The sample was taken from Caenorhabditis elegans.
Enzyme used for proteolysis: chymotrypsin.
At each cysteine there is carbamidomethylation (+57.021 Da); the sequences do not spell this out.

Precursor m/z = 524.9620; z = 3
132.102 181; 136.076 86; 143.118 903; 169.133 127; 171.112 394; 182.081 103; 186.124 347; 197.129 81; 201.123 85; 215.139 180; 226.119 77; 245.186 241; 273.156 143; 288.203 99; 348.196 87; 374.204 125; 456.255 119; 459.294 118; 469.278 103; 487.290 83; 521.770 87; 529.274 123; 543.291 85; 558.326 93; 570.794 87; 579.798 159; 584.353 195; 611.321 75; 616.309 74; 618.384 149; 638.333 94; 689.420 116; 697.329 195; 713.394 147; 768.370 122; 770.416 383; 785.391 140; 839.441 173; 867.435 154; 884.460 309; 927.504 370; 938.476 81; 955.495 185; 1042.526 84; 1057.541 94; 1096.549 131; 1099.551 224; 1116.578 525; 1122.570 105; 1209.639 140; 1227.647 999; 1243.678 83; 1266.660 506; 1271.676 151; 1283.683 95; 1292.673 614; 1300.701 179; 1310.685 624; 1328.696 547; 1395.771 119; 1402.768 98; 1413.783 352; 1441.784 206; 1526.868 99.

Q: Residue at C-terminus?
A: The residue is leucine or isoleucine (L/I).

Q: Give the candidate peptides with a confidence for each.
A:
1. AVERKEGNASGKTLL, probability 99%

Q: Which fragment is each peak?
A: 132.102 y1, 143.118 a2, 171.112 b2, 186.124 int. GK, 197.129 int. TL-H2O, 215.139 int. TL, 245.186 y2, 273.156 int. SGK, 348.196 b6-H2O^2, 374.204 int. SGKT, 456.255 b4, 521.770 b10^2, 543.291 int. ERKE, 584.353 b5, 618.384 y6, 689.420 y7, 713.394 b6, 770.416 b7, 867.435 b8-NH3, 884.460 b8, 927.504 a9, 938.476 b9-NH3, 955.495 b9, 1042.526 b10, 1099.551 b11, 1209.639 b12-H2O, 1227.647 b12, 1300.701 a13, 1310.685 b13-H2O, 1328.696 b13, 1402.768 y13, 1413.783 a14, 1441.784 b14

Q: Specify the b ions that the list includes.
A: b2, b4, b5, b6, b7, b8, b9, b10, b11, b12, b13 and b14.

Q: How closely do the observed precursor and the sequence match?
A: Theoretical m/z = 524.9616, thus error = +0.7 ppm.

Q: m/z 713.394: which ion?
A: m/z 713.394 is assigned as b6, that is, the first 6 residues (AVERKE), charge 1+.

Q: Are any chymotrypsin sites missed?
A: Total missed: 1 (after L14).